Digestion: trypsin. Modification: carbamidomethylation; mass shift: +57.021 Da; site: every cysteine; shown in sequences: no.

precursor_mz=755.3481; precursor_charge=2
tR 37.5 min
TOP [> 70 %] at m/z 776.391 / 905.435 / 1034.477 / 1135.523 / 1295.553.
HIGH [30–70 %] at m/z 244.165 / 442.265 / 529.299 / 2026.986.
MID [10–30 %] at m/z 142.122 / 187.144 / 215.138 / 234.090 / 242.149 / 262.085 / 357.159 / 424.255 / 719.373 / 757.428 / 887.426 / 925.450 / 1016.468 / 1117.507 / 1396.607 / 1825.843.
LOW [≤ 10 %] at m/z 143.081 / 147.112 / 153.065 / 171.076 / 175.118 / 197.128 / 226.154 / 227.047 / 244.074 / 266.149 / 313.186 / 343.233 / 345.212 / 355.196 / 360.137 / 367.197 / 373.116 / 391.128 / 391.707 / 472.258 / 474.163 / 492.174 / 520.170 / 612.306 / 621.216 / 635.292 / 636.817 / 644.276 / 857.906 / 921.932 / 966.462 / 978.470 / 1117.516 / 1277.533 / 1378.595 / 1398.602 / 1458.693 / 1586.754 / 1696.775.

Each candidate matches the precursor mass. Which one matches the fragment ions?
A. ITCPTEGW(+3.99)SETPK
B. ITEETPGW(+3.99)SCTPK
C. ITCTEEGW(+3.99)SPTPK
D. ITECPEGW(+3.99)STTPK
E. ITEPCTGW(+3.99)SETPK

It is C, ITCTEEGW(+3.99)SPTPK. Match counts for b and y ions: 7 for A, 6 for B, 13 for C, 6 for D and 6 for E.

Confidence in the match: fairly high
Peak assignments:
147.112: y1+
244.165: y2+
345.212: y3+
442.265: y4+
529.299: y5+
719.373: y6+
776.391: y7+
905.435: y8+
1034.477: y9+
1135.523: y10+
1295.553: y11+
1396.607: y12+
215.138: b2+
226.154: y2-H2O+
424.255: y4-H2O+
887.426: y8-H2O+
1016.468: y9-H2O+
1117.516: y10-H2O+
1277.533: y11-H2O+
1378.595: y12-H2O+
197.128: b2-H2O+
357.159: b3-H2O+
187.144: a2+
234.090: TC-CO internal
244.074: TC-H2O internal
262.085: TC internal
360.137: TEE internal
373.116: CTE-H2O internal
391.128: CTE internal
492.174: TCTE internal
520.170: CTEE internal